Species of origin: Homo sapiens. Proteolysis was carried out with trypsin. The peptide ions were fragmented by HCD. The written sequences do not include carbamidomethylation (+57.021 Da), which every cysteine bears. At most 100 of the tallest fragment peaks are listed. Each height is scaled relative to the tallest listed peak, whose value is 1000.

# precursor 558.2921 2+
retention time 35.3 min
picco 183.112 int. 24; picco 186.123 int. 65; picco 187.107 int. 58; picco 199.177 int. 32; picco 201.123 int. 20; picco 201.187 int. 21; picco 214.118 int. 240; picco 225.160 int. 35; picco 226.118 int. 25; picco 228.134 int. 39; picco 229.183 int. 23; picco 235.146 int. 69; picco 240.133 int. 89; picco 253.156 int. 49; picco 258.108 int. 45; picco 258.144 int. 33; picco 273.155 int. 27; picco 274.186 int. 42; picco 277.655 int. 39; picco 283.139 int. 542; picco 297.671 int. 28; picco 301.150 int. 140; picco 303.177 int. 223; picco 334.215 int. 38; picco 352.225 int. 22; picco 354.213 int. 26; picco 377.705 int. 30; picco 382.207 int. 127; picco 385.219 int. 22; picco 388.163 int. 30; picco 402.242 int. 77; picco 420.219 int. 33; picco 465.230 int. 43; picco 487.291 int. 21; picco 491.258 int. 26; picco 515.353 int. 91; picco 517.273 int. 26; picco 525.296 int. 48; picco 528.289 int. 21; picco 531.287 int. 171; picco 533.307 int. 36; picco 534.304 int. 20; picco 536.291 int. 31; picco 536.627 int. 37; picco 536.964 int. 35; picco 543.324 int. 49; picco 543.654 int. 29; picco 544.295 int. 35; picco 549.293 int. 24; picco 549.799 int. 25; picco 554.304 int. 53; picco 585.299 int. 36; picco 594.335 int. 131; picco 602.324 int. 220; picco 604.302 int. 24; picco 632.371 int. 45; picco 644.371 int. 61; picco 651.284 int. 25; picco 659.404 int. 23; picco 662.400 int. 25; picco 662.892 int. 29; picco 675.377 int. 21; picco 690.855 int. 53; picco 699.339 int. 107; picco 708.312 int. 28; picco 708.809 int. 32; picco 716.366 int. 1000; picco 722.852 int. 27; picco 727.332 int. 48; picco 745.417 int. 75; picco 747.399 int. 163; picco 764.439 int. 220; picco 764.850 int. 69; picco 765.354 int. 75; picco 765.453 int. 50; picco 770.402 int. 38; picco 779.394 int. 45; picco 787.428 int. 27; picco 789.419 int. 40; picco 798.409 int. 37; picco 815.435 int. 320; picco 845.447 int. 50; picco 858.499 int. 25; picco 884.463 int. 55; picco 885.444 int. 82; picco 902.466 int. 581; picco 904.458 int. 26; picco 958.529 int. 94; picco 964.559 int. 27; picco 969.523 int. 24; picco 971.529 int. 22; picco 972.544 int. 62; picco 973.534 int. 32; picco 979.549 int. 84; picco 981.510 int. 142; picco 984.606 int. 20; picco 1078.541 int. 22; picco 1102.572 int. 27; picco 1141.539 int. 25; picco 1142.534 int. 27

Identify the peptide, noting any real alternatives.
[Carbamyl]-GISVNAEQVR (prob. 99%)

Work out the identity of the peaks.
183.112 (int. IS-H2O), 186.123 (a(2)), 187.107 (int. SV), 201.123 (int. IS), 214.118 (b(2)), 228.134 (int. QV), 258.108 (int. EQ), 273.155 (a(3)), 274.186 (y(2)), 283.139 (b(3)-H2O), 301.150 (b(3)), 382.207 (b(4)-H2O), 385.219 (y(3)-NH3), 402.242 (y(3)), 531.287 (y(4)), 585.299 (b(6)), 602.324 (y(5)), 699.339 (y(6)-NH3), 716.366 (y(6)), 798.409 (y(7)-NH3), 815.435 (y(7)), 884.463 (y(8)-H2O), 885.444 (y(8)-NH3), 902.466 (y(8))

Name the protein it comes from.
HEAT repeat-containing protein 1 (HEATR1, Q9H583), residues 1153 to 1162.

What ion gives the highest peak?
The signal at m/z 716.366 is annotated y(6): the last 6 residues (NAEQVR), charge 1+.

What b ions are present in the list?
b2, b3 and b6.